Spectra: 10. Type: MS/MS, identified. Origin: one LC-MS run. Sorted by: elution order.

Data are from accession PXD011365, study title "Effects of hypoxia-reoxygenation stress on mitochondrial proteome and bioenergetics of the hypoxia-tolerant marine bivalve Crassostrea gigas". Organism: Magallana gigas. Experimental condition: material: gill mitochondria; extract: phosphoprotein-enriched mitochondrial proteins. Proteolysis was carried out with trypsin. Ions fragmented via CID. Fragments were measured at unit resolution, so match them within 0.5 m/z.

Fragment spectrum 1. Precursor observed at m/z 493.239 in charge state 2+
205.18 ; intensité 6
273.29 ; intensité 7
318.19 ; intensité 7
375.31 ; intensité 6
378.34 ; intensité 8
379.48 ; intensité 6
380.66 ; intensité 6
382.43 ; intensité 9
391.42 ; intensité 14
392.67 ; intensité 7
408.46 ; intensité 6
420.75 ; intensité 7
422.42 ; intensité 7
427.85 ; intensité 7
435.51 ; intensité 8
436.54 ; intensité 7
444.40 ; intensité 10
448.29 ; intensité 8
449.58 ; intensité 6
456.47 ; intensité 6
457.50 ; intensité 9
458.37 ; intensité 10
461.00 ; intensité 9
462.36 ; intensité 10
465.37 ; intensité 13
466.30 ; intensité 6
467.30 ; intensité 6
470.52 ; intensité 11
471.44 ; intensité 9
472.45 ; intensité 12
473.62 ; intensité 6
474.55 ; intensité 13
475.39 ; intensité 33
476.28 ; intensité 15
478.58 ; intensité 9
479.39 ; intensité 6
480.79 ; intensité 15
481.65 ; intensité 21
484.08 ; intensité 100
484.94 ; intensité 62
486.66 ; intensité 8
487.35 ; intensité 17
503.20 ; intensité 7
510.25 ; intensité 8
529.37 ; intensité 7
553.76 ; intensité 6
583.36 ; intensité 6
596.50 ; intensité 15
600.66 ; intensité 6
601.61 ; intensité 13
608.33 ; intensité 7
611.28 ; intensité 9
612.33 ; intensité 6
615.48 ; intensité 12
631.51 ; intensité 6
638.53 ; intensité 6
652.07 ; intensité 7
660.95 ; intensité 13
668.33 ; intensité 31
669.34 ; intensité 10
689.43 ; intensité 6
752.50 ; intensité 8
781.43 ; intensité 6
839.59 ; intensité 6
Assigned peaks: y_4 (510.25), y_5 (611.28), y_6 (668.33), y_7 (781.43), y_7^2 (391.42), b_2 (205.18), b_3 (318.19), b_4 (375.31), b_5-H2O (458.37), precursor-H2O^2 (484.08), y_6 13C (669.34)
Proposed peptide: FGLGTSM[Oxidation]EK, probability 85%
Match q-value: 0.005

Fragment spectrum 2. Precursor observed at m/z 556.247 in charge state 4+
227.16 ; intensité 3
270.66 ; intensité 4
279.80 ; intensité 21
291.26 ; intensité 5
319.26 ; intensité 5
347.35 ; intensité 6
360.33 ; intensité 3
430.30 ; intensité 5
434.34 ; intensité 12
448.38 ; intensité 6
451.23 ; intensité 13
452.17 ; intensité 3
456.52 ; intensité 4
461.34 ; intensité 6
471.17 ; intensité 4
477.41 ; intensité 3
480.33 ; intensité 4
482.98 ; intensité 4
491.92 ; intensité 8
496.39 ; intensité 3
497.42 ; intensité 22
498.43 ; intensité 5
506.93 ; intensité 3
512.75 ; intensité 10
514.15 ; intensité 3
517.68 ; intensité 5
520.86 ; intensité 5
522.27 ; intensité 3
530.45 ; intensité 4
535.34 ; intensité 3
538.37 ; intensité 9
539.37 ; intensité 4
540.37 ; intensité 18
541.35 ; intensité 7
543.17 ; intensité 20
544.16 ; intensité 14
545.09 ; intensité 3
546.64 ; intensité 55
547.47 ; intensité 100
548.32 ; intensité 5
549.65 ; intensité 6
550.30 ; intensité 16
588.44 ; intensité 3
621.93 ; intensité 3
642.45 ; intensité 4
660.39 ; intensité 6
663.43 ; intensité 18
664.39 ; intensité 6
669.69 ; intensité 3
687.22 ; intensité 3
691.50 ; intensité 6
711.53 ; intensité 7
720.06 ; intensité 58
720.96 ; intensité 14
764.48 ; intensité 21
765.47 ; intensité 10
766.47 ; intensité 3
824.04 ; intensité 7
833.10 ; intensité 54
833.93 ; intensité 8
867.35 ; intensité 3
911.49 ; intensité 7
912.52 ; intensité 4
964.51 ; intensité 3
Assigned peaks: y_3 (360.33), y_5^2 (279.80), y_6 (687.22), b_13^2 (720.06), b_14^3 (512.75), b_15^2 (833.10), y_5-H2O (540.37)
Proposed peptide: NC[Carbamidomethyl]DAHLGHVFDDGPEPTGQR, probability 90%
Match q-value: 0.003

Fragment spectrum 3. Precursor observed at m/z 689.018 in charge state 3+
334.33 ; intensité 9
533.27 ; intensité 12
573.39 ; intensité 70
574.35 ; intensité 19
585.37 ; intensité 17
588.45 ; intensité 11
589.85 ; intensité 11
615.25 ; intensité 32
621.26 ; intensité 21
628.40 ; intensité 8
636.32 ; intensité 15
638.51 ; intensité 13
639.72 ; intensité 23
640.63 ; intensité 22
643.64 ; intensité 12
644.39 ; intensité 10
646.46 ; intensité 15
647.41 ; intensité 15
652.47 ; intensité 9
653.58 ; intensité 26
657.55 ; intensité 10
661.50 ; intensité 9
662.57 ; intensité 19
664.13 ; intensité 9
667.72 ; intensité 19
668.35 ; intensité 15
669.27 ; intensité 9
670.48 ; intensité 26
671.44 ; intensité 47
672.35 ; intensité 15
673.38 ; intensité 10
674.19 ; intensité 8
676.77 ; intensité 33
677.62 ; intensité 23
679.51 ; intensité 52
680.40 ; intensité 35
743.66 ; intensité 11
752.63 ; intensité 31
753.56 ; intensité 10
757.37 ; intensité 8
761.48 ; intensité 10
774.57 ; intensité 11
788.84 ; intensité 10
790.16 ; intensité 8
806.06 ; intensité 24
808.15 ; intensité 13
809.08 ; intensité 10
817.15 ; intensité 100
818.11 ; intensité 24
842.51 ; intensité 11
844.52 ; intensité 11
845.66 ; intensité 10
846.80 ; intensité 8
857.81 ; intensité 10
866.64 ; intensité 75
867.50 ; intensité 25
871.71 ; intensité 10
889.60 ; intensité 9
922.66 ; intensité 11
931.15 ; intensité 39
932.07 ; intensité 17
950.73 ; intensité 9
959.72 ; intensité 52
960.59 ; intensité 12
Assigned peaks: y_4 (533.27), y_5 (646.46), y_6 (761.48), y_7 (889.60), y_10^2 (615.25), y_12^2 (752.63), y_13^2 (817.15), y_14^2 (866.64), y_15^2 (931.15), y_16^2 (959.72), y_5-H2O (628.40)
Proposed peptide: FGEVENC[Carbamidomethyl]VLKQDLETKR, probability 99%
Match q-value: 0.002

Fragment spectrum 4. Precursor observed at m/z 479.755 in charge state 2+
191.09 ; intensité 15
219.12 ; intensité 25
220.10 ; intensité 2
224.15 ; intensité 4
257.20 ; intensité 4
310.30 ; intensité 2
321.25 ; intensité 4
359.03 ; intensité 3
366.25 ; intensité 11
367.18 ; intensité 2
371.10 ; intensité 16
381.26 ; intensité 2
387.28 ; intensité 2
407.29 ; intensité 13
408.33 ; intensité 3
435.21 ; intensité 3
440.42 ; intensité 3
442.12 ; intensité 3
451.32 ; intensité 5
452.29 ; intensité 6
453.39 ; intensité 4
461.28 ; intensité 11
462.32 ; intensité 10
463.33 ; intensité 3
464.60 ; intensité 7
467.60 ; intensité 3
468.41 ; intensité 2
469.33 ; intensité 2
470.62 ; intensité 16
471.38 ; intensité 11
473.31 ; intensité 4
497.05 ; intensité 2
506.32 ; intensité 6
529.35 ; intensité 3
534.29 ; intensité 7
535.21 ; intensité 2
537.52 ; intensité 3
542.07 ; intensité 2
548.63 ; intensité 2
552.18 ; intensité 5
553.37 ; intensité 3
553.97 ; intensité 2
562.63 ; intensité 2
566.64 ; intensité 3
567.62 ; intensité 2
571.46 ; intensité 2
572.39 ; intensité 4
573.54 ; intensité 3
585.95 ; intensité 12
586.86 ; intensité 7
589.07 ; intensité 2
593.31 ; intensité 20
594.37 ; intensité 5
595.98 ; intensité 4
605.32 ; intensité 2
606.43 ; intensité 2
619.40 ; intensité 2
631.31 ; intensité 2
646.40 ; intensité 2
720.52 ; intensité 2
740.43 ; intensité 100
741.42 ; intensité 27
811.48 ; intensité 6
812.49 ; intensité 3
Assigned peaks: y_3 (407.29), y_4 (506.32), y_5 (593.31), y_6 (740.43), y_6^2 (371.10), y_7 (811.48), b_2 (219.12), b_3 (366.25), b_4-H2O (435.21), b_5-H2O (534.29), b_6-H2O (631.31), a_2 (191.09), precursor-H2O^2 (470.62), b_3 13C (367.18), y_3 13C (408.33), b_5-H2O 13C (535.21), y_5 13C (594.37), y_6 13C (741.42)
Proposed peptide: FAFSVPYK, probability 99%
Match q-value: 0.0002

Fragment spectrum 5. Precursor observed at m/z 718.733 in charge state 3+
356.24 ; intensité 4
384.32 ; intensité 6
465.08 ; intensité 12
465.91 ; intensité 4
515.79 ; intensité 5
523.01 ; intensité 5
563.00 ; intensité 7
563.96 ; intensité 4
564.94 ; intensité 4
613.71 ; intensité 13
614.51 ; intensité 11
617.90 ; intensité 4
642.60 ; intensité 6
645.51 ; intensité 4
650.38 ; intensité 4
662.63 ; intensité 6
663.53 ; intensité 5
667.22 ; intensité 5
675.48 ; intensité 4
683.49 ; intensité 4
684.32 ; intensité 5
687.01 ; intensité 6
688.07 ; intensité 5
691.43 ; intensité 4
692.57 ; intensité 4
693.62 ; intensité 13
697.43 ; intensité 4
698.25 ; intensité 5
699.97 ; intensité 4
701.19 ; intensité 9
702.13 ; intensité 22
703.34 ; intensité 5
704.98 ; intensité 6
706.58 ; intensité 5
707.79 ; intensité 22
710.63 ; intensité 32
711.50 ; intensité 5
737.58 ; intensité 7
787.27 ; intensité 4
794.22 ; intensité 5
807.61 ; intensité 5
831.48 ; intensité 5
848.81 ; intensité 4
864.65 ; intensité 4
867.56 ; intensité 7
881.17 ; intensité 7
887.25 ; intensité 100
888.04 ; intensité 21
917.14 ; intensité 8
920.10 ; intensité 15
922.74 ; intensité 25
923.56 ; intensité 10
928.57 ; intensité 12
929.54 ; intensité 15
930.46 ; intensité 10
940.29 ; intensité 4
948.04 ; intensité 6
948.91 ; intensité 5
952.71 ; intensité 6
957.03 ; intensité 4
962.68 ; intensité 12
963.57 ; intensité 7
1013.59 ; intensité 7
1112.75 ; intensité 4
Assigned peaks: y_7 (831.48), y_8 (928.57), y_8^2 (465.08), b_11^2 (613.71), b_13^2 (710.63), y_17-H2O^2 (962.68), b_13-H2O^2 (702.13)
Proposed peptide: VLKEDENVVVTPPPTFTLR, probability 90%
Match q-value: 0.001

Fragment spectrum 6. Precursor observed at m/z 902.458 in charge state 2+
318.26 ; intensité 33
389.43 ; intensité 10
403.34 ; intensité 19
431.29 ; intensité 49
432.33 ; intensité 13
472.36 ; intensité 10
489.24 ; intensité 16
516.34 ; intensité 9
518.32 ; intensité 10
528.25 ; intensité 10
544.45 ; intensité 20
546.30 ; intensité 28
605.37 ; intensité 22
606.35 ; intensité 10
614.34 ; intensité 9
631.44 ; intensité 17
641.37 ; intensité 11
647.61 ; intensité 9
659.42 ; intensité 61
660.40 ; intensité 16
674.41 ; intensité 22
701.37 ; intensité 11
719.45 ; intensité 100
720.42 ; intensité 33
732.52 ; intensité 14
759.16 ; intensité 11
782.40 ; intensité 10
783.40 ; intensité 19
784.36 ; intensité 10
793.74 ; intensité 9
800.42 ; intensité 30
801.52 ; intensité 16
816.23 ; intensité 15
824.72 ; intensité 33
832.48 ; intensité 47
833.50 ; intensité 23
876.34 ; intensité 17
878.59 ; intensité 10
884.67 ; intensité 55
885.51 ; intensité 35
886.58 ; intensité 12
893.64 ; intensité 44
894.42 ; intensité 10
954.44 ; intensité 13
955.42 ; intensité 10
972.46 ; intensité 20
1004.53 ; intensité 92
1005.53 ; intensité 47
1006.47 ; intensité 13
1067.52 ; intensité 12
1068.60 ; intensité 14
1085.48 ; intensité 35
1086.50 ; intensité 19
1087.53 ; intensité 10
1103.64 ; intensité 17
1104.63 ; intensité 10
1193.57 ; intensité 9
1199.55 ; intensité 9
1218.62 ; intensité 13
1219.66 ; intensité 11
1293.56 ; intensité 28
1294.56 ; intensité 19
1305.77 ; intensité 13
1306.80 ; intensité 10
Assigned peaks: y_4 (518.32), y_5 (605.37), y_6 (719.45), y_7 (832.48), y_9 (1004.53), y_10 (1103.64), y_11 (1218.62), y_12 (1305.77), y_15^2 (824.72), b_7 (701.37), b_8 (800.42), b_10 (972.46), b_11 (1085.48), b_12 (1199.55), b_8-H2O (782.40), b_8-NH3 (783.40), b_10-H2O (954.44), b_11-H2O (1067.52), b_11-NH3 (1068.60), precursor-H2O^2 (893.64), y_5 13C (606.35), y_6 13C (720.42), b_8-NH3 13C (784.36), b_8 13C (801.52), y_7 13C (833.50), y_9 13C (1005.53), b_11 13C (1086.50), y_10 13C (1104.63), y_11 13C (1219.66), y_12 13C (1306.80)
Proposed peptide: GVLNDSDVTAINSEITR, probability 99%
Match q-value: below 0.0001

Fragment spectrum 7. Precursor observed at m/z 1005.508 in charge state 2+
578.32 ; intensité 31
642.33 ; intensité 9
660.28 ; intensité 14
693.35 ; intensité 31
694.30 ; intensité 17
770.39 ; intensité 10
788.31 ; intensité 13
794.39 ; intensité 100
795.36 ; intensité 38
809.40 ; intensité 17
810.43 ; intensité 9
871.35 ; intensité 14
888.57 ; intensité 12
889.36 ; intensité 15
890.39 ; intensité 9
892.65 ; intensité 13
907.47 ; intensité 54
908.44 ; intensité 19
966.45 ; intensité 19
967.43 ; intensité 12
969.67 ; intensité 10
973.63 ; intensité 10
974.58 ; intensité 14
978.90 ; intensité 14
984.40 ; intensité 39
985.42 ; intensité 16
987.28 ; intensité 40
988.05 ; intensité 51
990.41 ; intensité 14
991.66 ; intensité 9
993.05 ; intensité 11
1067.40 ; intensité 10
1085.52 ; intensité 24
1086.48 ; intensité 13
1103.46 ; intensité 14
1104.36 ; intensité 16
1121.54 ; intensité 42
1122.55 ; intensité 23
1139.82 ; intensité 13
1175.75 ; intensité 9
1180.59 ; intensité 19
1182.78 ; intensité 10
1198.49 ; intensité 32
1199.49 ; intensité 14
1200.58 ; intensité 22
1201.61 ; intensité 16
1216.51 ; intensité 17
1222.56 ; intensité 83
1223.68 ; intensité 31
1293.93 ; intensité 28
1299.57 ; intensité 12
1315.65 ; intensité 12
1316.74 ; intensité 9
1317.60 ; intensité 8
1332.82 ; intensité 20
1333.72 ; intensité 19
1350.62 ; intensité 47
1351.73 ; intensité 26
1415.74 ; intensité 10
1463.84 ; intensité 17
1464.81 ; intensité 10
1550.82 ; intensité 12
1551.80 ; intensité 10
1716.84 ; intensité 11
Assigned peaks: y_5 (578.32), y_6 (693.35), y_7 (794.39), y_8 (907.47), y_10 (1121.54), y_11 (1222.56), y_12 (1350.62), y_13 (1463.84), y_14 (1550.82), b_6 (660.28), b_7 (788.31), b_8 (889.36), b_10 (1103.46), b_11 (1216.51), b_16 (1716.84), b_6-H2O (642.33), b_8-H2O (871.35), b_9-H2O (984.40), b_10-H2O (1085.52), b_11-H2O (1198.49), b_12-H2O (1299.57), y_6 13C (694.30), y_7 13C (795.36), y_8 13C (908.44), y_10 13C (1122.55), y_11 13C (1223.68), y_12 13C (1351.73), y_13 13C (1464.81), y_14 13C (1551.80)
Proposed peptide: SEDQSLQTLTLTDGQVFK, probability 99%
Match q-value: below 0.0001

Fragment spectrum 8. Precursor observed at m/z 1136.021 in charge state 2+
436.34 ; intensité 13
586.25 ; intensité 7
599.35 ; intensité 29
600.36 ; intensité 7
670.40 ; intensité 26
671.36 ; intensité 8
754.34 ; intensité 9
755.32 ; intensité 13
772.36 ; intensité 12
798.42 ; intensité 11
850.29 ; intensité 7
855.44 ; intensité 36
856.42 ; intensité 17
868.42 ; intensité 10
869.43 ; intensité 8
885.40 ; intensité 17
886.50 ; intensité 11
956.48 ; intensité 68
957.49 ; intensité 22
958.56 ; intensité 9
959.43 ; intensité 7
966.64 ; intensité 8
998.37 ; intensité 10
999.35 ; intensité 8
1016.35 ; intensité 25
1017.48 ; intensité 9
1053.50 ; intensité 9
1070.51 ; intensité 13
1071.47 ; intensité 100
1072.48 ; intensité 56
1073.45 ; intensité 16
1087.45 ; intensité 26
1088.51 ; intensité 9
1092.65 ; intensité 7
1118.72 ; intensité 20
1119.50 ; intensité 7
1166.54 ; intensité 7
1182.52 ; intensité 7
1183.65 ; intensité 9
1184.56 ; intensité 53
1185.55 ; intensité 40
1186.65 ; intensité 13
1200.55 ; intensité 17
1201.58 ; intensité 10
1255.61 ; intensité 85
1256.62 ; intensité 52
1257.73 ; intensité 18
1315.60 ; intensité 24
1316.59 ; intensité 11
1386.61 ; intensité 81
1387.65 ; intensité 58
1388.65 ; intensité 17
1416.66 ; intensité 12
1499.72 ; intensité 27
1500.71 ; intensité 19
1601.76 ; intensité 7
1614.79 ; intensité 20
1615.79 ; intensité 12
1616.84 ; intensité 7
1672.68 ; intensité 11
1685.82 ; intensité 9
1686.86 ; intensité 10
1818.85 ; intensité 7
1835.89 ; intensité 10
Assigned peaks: y_4 (436.34), y_5 (599.35), y_6 (670.40), y_7 (798.42), y_8 (855.44), y_9 (956.48), y_10 (1071.47), y_11 (1184.56), y_12 (1255.61), y_13 (1386.61), y_14 (1499.72), y_15 (1614.79), y_16 (1685.82), b_5 (586.25), b_7 (772.36), b_8 (885.40), b_9 (1016.35), b_10 (1087.45), b_11 (1200.55), b_12 (1315.60), b_13 (1416.66), b_15 (1601.76), b_16 (1672.68), b_17 (1835.89), y_10-H2O (1053.50), y_11-H2O (1166.54), b_7-H2O (754.34), b_7-NH3 (755.32), b_8-NH3 (868.42), b_9-H2O (998.37), b_11-H2O (1182.52), b_17-NH3 (1818.85), b_10-NH3 or y_20-H2O^2 (1070.51), y_5 13C (600.36), y_6 13C (671.36), y_8 13C (856.42), b_8 13C (886.50), y_9 13C (957.49), b_9 13C (1017.48), y_10 13C (1072.48), b_10 13C (1088.51), y_11 13C (1185.55), b_11 13C (1201.58), y_12 13C (1256.62), b_12 13C (1316.59), y_13 13C (1387.65), y_14 13C (1500.71), y_15 13C (1615.79), y_16 13C (1686.86)
Proposed peptide: IQDNDADIMALDTGQAYFGGR, probability 99%
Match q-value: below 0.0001

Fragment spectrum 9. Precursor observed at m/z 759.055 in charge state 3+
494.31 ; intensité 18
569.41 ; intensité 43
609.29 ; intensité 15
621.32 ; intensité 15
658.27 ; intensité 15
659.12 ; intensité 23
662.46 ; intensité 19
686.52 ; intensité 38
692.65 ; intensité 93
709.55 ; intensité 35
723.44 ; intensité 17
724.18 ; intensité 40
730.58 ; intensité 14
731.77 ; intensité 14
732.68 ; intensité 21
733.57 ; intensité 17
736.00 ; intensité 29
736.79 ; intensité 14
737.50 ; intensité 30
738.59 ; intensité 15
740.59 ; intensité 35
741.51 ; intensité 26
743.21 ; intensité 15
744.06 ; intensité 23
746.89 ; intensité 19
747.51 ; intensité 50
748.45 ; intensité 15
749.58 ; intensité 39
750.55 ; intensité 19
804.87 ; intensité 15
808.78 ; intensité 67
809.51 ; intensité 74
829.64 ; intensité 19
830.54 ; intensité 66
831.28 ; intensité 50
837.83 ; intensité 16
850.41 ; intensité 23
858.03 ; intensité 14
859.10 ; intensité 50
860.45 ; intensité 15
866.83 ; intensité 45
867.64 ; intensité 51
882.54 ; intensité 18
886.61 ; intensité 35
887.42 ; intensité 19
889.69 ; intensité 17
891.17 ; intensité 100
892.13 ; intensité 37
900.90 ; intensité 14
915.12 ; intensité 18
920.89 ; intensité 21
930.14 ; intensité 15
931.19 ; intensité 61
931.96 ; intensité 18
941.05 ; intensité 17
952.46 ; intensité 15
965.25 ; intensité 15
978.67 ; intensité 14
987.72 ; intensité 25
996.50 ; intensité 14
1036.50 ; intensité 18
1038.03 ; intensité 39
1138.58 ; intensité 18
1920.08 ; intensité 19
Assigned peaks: y_4 (494.31), y_5 (609.29), y_6 (737.50), y_7 (850.41), y_9 (1036.50), y_10^2 (569.41), y_12^2 (662.46), y_13^2 (736.00), y_14^2 (809.51), y_15^2 (866.83), y_16^2 (931.19), y_16^3 (621.32), y_17^2 (987.72), y_18^2 (1038.03), y_18^3 (692.65), b_6 (658.27), b_8 (952.46), b_10 (1138.58), b_16^2 (891.17), b_17^2 (965.25), y_15-H2O^2 (858.03), y_17-H2O^2 (978.67), b_16-H2O^2 (882.54), y_6 13C (738.59)
Proposed peptide: AETLKDFFGETGELKDFLSK, probability 99%
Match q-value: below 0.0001

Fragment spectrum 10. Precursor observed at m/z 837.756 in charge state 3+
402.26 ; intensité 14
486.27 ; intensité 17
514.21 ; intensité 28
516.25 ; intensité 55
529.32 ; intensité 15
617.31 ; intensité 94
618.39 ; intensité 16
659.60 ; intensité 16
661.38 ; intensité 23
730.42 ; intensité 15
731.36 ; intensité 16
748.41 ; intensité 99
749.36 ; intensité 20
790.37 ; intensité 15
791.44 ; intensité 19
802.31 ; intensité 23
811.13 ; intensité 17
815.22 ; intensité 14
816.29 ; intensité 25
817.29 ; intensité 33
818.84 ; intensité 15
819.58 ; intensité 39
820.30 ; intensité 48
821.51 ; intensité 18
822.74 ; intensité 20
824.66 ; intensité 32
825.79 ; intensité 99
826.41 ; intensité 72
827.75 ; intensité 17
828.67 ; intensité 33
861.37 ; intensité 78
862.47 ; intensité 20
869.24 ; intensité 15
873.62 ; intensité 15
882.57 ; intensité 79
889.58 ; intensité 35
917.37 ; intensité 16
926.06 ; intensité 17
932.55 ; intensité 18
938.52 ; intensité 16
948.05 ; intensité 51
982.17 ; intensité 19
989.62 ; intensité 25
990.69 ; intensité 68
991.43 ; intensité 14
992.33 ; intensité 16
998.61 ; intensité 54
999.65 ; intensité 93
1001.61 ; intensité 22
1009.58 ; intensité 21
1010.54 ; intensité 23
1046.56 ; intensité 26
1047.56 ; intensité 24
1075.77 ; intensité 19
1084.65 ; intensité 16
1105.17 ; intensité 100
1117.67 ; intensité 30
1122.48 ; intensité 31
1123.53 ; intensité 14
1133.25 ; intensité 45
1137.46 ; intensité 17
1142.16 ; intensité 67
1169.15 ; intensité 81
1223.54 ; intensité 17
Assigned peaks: y_3 (402.26), y_4 (516.25), y_5 (617.31), y_6 (748.41), y_7 (861.37), y_8 (932.55), y_9 (1046.56), y_15^2 (869.24), y_16^2 (926.06), y_17^2 (999.65), y_19^2 (1084.65), y_20^2 (1142.16), b_5 (514.21), b_6 (661.38), b_8 (938.52), b_10 (1122.48), b_11 (1223.54), b_14^2 (790.37), b_15^2 (825.79), b_16^2 (882.57), b_17^2 (948.05), b_18^2 (998.61), b_20^2 (1105.17), b_21^2 (1169.15), y_6-NH3 (731.36), b_9-H2O (991.43), b_16-H2O^2 (873.62), b_18-H2O^2 (989.62), y_5 13C (618.39), y_6 13C (749.36), y_7 13C (862.47), b_10 13C (1123.53)
Proposed peptide: DIDGLFNYALTLENAIMTNVQR, probability 99%
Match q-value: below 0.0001